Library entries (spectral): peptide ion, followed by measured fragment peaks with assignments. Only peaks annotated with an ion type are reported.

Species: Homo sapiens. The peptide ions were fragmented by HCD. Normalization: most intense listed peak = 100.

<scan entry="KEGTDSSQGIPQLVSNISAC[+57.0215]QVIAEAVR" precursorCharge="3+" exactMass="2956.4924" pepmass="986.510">
<mz_values>211.14 216.10 226.12 228.13 240.14 274.19 315.17 339.20 345.23 371.19 438.27 474.27 545.31 618.28 639.34 658.39 705.31 757.46 833.37 872.39 885.52 890.39 1003.47 1045.55 1116.59 1186.61 1203.62 1228.59 1316.69 1341.67 1430.74 1440.73 1517.78</mz_values>
<intensity_values>3 3 42 3 3 4 4 30 14 3 18 11 22 3 11 30 3 10 4 5 14 10 100 29 29 5 93 12 16 3 15 9 31</intensity_values>
<ann>"int(IP)" "int(SQ)" "int(PQ)" "int(NI)" "b_2-H2O" "y_2" "b_3" "int(IPQ)" "y_3" "int(AEAV)" "int(PQLV)" "y_4" "y_5" "b_6" "int(PQLVSN)" "y_6" "b_7" "y_7" "b_8" "b_9-H2O" "y_8" "b_9" "b_10" "y_9" "y_10" "y_11-NH3" "y_11" "b_12" "y_12" "b_13" "y_13" "b_14" "y_14"</ann>
</scan>
P(correct): 99%

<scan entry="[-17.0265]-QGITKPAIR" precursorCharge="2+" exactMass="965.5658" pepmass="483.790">
<mz_values>112.09 141.10 158.09 169.10 175.12 185.13 187.14 212.14 215.14 228.65 230.15 254.15 271.18 282.15 282.18 284.19 288.20 292.70 342.21 359.24 365.18 383.19 428.27 438.28 439.27 456.29 474.79 475.29 567.36 584.39 667.42 685.44 780.51 781.49 798.52</mz_values>
<intensity_values>1 2 2 6 22 1 1 5 2 2 14 7 4 2 3 1 3 2 2 4 1 6 1 1 11 100 2 2 2 19 2 28 1 1 13</intensity_values>
<ann>"immonium R-NH3" "int(PA-CO)" "y_1-NH3" "int(PA)" "y_1" "int(AI)" "int(IT-CO)" "int(TK-H2O)" "int(IT)" "y_4++" "int(TK)" "a_3" "y_2-NH3" "b_3" "int(PAI)" "y_5-NH3++" "y_2" "y_5++" "y_3-NH3" "y_3" "b_4-H2O" "b_4" "y_8++" "y_4-H2O" "y_4-NH3" "y_4" "precursor-H2O++" "precursor-H2O++ isotope" "y_5-NH3" "y_5" "y_6-H2O" "y_6" "y_7-H2O" "y_7-NH3" "y_7"</ann>
</scan>
P(correct): 99%

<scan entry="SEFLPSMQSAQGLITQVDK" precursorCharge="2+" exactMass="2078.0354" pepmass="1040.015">
<mz_values>147.11 185.09 200.14 215.10 216.10 217.08 228.13 262.14 346.14 361.20 364.15 444.19 477.23 590.30 703.40 793.39 801.90 873.49 1072.58 1159.62 1287.67 1602.80</mz_values>
<intensity_values>6 10 6 5 5 80 6 8 6 11 100 12 6 30 9 7 45 23 22 24 11 91</intensity_values>
<ann>"y_1" "int(PS)" "int(QV-CO)" "int(VD)" "int(QS)" "b_2" "int(QV)" "y_2" "b_3-H2O" "y_3" "b_3" "int(PSMQ)" "b_4" "y_5" "y_6" "y_15-NH3++" "y_15++" "y_8" "y_10" "y_11" "y_12" "y_15"</ann>
</scan>
P(correct): 99%

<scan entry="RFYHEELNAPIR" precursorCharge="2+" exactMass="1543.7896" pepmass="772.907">
<mz_values>112.09 157.11 175.12 183.15 211.15 287.15 368.23 385.26 431.70 439.27 467.24 539.79 545.26 683.43 733.34 763.90 764.40 764.89 812.46 862.39 941.51 1078.58 1089.51 1132.57 1160.56 1161.56 1241.65 1342.70 1370.72 1388.71</mz_values>
<intensity_values>2 5 27 2 2 3 20 5 4 3 3 4 12 15 5 3 93 100 11 15 4 4 6 4 10 13 12 10 6 14</intensity_values>
<ann>"immonium R-NH3" "y_1-H2O" "y_1" "int(PI-CO)" "int(PI)" "b_2-NH3" "y_3-NH3" "y_3" "b_6++" "y_4-NH3" "b_3" "y_9++" "b_8++" "y_6" "b_5" "precursor-H2O++" "precursor-NH3++" "precursor-NH3++ isotope" "y_7" "b_6" "y_8" "y_9" "b_8" "a_9" "b_9" "b_9 isotope" "y_10" "a_11" "b_11" "y_11"</ann>
</scan>
P(correct): 99%